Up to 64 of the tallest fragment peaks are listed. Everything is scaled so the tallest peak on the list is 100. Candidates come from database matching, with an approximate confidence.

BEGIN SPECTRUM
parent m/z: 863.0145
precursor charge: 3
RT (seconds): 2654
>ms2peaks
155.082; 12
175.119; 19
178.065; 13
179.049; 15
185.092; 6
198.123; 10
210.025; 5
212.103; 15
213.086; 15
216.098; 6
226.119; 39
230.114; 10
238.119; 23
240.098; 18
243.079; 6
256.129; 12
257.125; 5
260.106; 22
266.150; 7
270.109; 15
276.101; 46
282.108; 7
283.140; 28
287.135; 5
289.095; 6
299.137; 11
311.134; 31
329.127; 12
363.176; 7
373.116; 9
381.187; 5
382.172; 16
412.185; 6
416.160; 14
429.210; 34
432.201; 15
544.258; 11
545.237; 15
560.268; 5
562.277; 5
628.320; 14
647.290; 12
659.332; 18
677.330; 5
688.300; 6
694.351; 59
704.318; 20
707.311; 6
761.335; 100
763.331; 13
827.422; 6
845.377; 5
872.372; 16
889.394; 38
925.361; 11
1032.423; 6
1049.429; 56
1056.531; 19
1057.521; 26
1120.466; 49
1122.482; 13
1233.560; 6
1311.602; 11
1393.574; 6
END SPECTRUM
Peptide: VC(+57.02)C(+57.02)SPGTYGPDC(+57.02)LAC(+57.02)QGGSQRPC(+57.02), probability 99%
Formula: C101H159N33O37S5
Calculated monoisotopic mass: 2586.0178 Da
Bond coverage: 14 of 22
Species: Homo sapiens
Precursor neutral mass: 2586.022 Da
Residues the ladder does not order: V1-C2, C3-Y8, G9-D11
Peak identities:
  761.335 y7
  1049.429 y9
  1120.466 y10
  276.101 y2
  889.394 y8
  238.119 int. PGT-H2O
  260.106 b2
  704.318 y6
  872.372 y8-NH3
  432.201 y3
  179.049 y1
  270.109 int. GPD
  647.290 y5
  256.129 int. PGT
  925.361 b8
  373.116 int. PDC(+57.02)
  1032.423 y19-NH3^2
  1233.560 y11
  1393.574 y12
  688.300 y12-H2O^2
  560.268 y4

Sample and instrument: Species sampled: Homo sapiens. The technique used to fragment the peptides was HCD.